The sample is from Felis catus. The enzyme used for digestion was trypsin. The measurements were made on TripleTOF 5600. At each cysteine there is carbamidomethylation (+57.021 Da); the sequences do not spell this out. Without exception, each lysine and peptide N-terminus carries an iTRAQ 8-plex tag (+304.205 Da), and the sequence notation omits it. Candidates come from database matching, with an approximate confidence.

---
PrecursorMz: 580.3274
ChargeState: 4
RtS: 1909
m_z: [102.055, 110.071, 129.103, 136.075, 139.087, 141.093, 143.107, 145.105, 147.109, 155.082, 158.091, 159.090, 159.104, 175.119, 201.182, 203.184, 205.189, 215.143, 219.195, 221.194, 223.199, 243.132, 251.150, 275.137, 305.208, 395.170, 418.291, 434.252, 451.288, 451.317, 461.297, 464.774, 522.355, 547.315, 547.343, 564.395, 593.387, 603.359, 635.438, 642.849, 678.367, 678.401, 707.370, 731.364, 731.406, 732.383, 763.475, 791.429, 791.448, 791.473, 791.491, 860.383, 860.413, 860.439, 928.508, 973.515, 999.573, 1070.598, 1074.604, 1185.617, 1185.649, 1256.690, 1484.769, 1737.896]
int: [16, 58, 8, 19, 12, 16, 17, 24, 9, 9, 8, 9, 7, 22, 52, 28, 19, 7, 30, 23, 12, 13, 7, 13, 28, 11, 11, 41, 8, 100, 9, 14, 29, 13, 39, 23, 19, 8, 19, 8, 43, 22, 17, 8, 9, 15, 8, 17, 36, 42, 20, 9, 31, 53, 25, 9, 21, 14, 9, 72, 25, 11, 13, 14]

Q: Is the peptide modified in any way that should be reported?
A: No, none to report.

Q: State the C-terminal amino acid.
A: Lysine, symbol K.

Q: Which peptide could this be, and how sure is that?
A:
1) ELMLHAADVEALQAAK (confident)

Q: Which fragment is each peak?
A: 102.055 [E immonium], 110.071 [H immonium], 251.150 [LH internal], 395.170 [HAAD internal], 434.252 [b(1)], 451.317 [y(1)], 464.774 [b(5)++], 522.355 [y(2)], 547.343 [b(2)], 593.387 [y(3)], 642.849 [b(9)++], 678.367 [b(3)], 707.370 [b(10)++], 791.473 [b(4)], 928.508 [b(5)], 999.573 [b(6)], 1070.598 [b(7)], 1185.617 [b(8)], 1484.769 [b(11)]

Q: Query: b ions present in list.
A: b1, b2, b3, b4, b5, b6, b7, b8, b9, b10 and b11.